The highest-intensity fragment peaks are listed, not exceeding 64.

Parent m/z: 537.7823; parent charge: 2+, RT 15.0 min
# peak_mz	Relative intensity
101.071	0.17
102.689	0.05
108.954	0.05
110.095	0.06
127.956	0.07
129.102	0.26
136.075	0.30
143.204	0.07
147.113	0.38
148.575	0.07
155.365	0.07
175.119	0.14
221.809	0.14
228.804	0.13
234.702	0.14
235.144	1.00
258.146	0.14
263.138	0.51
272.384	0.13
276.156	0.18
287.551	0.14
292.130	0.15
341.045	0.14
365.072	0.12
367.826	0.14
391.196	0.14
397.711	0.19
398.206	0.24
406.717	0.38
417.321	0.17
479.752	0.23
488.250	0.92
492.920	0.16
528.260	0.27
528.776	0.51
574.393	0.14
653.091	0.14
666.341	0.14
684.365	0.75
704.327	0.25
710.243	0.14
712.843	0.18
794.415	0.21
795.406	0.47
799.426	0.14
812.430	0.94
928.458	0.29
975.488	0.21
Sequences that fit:
1) VYQGHTLEK, 0.98
Elemental formula: C48H75N13O15 | Theoretical neutral mass: 1073.5506 Da | Precursor error: -0.5 ppm | Explained intensity: 71% | Observed mass: 1073.550 Da
Fragment assignments: 147.11 = y1 | 276.16 = y2 | 684.37 = y6 | 812.43 = y7 | 406.72 = y7²⁺ | 975.49 = y8 | 488.25 = y8²⁺ | 263.14 = b2 | 391.20 = b3 | 799.43 = b7 | 928.46 = b8 | 129.10 = y1-H2O | 258.15 = y2-H2O | 794.42 = y7-H2O | 795.41 = y7-NH3 | 397.71 = y7-H2O²⁺ | 398.21 = y7-NH3²⁺ | 235.14 = a2 | 528.78 = prec-H2O²⁺ | 292.13 = internal YQ | 101.07 = imm. Q | 136.08 = imm. Y

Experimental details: Which fragmentation method? HCD. Material: synthetic peptides.